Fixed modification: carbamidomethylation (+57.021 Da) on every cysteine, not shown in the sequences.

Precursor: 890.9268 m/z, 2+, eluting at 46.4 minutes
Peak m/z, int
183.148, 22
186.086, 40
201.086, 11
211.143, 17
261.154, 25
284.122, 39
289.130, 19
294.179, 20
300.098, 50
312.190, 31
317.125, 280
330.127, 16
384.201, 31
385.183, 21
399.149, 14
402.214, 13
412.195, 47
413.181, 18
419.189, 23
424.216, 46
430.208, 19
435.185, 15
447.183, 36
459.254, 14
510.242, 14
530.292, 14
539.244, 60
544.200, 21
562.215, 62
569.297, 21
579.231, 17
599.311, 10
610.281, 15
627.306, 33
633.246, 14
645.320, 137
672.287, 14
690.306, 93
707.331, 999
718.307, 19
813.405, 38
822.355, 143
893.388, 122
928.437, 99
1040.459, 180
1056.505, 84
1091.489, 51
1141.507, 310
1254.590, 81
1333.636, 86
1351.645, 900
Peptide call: QGMLPLTFADPADYNK (99%)
Molecular formula: C80H121N19O25S | Calculated mass: 1779.8502 Da | Intensity explained: 89% | Bond coverage: 13 of 15 | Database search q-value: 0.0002 | Measured neutral mass: 1779.839 Da
Labelled peaks: 261.15: y2; 424.22: y3; 539.24: y4; 610.28: y5; 707.33: y6; 822.36: y7; 893.39: y8; 1040.46: y9; 1141.51: y10; 1254.59: y11; 1351.65: y12; 186.09: b2; 317.13: b3; 430.21: b4; 690.31: y6-NH3; 1333.64: y12-H2O; 300.10: b3-NH3; 412.20: b4-H2O; 413.18: b4-NH3; 1056.51: b10-H2O; 289.13: a3; 402.21: a4; 183.15: int(LP-CO); 211.14: int(LP); 284.12: int(ADP); 294.18: int(PLT-H2O); 312.19: int(PLT); 399.15: int(DPAD); 435.19: int(TFAD); 447.18: int(PADY); 459.25: int(PLTF); 530.29: int(PLTFA); 645.32: int(PLTFAD)

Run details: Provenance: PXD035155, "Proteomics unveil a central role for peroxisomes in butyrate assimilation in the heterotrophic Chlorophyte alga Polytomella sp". Organism: Polytomella sp. SAG 198.80. The proteins had been digested by trypsin. The experiment used Q Exactive HF as its mass spectrometer.